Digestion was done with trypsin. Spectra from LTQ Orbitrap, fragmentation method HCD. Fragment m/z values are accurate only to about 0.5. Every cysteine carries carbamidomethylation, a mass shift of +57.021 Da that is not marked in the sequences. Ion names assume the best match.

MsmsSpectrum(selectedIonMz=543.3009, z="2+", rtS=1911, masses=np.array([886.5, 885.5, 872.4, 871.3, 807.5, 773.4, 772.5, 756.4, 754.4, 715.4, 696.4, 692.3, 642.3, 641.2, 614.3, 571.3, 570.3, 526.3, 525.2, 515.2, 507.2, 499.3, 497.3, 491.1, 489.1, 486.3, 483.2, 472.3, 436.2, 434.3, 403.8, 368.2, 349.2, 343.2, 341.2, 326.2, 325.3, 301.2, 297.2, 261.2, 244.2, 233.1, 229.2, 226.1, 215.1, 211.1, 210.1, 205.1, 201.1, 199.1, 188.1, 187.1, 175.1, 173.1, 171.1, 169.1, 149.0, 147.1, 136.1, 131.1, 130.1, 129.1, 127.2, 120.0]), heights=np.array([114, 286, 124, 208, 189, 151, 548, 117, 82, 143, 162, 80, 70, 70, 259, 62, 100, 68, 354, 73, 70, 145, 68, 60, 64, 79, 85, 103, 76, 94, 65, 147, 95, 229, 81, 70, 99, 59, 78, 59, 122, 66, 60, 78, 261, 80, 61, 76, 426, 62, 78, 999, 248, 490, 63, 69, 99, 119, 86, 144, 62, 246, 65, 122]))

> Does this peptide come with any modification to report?
No, none to report.

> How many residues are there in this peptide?
Residues: 11.

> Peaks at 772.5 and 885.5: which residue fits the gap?
The step is 113.0; leucine or isoleucine (L/I) has residue mass 113.1 and matches it.

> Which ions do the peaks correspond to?
- 173.1: a2
- 175.1: y1
- 201.1: b2
- 229.2: y2-NH3
- 297.2: b3-NH3
- 325.3: y3-H2O
- 343.2: y3
- 472.3: y4 or b5
- 525.2: b6-H2O
- 614.3: y6 or b7
- 715.4: y7
- 754.4: y8-H2O
- 772.5: y8
- 773.4: y8 M+1
- 885.5: y9
- 886.5: y9 M+1

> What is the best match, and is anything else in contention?
SLLGTAAEPAR
Reliability: 99%

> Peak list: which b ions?
b2.